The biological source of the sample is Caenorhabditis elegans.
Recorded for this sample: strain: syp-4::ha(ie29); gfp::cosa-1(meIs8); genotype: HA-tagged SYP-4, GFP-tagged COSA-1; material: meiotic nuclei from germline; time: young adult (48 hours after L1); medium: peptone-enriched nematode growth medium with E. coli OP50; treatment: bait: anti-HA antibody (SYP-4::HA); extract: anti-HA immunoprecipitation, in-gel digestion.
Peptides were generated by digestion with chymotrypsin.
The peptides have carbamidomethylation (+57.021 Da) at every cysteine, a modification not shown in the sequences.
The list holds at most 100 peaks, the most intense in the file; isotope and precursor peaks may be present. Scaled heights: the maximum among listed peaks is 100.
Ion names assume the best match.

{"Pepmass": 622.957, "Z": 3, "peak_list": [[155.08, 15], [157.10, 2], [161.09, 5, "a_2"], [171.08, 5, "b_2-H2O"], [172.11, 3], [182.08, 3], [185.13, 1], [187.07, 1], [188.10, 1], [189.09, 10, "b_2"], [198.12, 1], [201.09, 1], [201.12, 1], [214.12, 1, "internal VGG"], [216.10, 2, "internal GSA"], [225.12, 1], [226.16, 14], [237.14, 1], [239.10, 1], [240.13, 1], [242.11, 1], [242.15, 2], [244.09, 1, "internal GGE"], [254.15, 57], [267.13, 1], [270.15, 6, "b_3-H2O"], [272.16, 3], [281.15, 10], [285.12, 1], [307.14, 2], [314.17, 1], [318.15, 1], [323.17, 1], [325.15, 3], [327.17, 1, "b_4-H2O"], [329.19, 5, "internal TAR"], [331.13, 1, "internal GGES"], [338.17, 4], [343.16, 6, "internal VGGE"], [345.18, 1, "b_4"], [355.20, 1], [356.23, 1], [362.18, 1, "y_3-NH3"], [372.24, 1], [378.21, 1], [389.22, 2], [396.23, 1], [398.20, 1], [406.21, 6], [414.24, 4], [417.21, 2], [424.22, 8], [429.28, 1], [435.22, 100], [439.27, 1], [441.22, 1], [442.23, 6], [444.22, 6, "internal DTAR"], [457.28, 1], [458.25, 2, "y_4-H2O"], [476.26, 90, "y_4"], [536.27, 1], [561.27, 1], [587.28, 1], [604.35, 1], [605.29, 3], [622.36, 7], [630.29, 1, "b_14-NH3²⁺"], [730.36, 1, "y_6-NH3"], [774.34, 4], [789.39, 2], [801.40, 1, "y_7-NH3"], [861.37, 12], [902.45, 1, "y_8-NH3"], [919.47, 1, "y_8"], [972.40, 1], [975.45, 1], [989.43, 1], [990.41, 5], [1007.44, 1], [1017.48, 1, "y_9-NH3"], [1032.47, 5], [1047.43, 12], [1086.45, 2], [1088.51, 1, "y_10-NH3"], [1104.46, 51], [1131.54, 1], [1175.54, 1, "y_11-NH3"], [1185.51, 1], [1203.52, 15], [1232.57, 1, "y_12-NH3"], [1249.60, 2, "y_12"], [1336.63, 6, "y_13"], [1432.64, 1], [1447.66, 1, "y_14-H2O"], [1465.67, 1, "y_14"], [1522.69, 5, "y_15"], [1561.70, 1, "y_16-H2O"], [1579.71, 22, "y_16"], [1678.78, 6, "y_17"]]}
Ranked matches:
- STVGGESGSADTARDPRGF | 90%
Chemical formula: C75H119N25O31; Theoretical neutral mass: 1865.8504 Da; Bonds covered: 8 of 18; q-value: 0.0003; Protein match: Peroxisomal catalase 1 (ctl-2, Q27487); Taxon: Caenorhabditis elegans; Neutral mass: 1865.849 Da; Stretches of unproven order: S1-T2, G8-D11, T12-D15, P16-F19